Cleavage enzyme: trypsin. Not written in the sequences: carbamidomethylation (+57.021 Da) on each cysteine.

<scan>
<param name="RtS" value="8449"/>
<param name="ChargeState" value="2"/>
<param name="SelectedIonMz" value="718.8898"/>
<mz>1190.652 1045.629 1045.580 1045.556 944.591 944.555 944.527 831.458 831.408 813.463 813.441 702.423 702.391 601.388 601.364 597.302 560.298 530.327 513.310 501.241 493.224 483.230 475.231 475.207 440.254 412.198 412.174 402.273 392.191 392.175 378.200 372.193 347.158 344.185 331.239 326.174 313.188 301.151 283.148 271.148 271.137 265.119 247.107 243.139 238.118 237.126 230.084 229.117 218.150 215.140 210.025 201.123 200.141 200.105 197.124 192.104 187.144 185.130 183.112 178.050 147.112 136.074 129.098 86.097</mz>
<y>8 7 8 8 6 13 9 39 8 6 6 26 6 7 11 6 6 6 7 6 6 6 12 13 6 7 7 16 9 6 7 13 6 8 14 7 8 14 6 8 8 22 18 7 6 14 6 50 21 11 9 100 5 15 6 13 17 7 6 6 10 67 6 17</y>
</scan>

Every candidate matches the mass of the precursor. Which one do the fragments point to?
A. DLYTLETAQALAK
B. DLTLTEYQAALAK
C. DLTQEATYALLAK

DLYTLETAQALAK, option A.

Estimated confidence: confident
Fragment assignments: {"86.10": "immonium L/I", "129.10": "y1-H2O", "136.07": "immonium Y", "147.11": "y1", "185.13": "internal AL", "187.14": "internal TL-CO", "197.12": "internal TL-H2O", "200.11": "internal AQ", "200.14": "y2-H2O", "201.12": "a2", "215.14": "internal TL", "218.15": "y2", "229.12": "b2", "237.13": "internal YT-CO", "247.11": "internal YT-H2O", "265.12": "internal YT", "271.14": "internal AQA", "301.15": "internal TAQ", "313.19": "internal QAL", "326.17": "internal TLE-H2O", "331.24": "y3", "344.19": "internal TLE", "378.20": "internal LYT", "392.18": "b3", "402.27": "y4", "475.21": "b4-H2O", "493.22": "b4", "513.31": "y5-NH3", "530.33": "y5", "601.36": "y6", "702.42": "y7", "813.44": "y8-H2O", "831.46": "y8", "944.56": "y9", "1045.58": "y10", "1190.65": "y11-H2O"}